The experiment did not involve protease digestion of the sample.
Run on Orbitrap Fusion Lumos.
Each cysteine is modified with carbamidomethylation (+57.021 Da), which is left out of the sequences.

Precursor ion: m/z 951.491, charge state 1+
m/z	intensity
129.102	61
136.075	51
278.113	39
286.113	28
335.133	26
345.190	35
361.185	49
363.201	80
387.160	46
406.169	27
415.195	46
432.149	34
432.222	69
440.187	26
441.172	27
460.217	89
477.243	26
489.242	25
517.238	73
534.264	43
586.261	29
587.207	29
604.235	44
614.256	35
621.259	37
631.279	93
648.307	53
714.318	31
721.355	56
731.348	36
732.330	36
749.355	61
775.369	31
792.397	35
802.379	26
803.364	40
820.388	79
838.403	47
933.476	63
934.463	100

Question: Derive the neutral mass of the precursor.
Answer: Multiplying (m/z − 1.00728) by 1 gives a neutral mass of 950.484 Da.

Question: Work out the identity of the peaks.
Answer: {"363.201": "b3", "477.243": "b4", "534.264": "b5", "648.307": "b6", "749.355": "b7", "820.388": "b8", "460.217": "b4-NH3", "517.238": "b5-NH3", "631.279": "b6-NH3", "731.348": "b7-H2O", "732.330": "b7-NH3", "802.379": "b8-H2O", "803.364": "b8-NH3", "721.355": "a7", "792.397": "a8", "933.476": "p-H2O", "934.463": "p-NH3", "278.113": "internal YN", "286.113": "internal NGN", "335.133": "internal YNG", "387.160": "internal NGNT", "406.169": "internal AYNG", "136.075": "imm. Y"}

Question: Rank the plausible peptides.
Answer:
1) KAYNGNTAL - near certain

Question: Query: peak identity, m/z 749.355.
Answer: The signal at m/z 749.355 is annotated b7: the first 7 residues (KAYNGNT), charge 1+.

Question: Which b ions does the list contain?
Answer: b3, b4, b5, b6, b7 and b8.